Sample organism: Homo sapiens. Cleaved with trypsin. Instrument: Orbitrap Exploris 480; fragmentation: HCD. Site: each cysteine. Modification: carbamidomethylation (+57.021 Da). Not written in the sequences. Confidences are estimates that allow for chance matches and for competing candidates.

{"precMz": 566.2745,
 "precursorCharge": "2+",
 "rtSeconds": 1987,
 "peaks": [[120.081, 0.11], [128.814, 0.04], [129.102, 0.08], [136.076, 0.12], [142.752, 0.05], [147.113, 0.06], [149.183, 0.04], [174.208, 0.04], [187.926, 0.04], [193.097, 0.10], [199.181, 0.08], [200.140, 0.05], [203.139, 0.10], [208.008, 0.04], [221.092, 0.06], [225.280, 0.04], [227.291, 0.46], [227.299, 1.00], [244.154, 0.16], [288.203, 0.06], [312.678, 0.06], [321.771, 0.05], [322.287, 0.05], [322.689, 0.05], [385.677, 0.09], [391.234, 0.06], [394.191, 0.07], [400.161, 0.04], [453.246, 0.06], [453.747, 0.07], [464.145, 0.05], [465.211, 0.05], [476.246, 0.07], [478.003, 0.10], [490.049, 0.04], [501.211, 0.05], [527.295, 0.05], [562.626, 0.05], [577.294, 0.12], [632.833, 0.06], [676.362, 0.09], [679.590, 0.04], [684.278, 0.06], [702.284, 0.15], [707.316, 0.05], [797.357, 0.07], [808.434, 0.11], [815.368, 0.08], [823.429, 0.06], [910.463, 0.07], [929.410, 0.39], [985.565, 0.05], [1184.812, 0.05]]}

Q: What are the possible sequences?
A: FDHTNSLNIA
Confidence: 99%

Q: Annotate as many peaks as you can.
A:
120.081	immonium F
203.139	y2
400.161	b3
465.211	b8²⁺
501.211	b4
684.278	b6-H2O
702.284	b6
797.357	b7-H2O
815.368	b7
929.410	b8

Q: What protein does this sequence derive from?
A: Apolipoprotein B-100 (APOB, P04114), residues 1751 to 1760.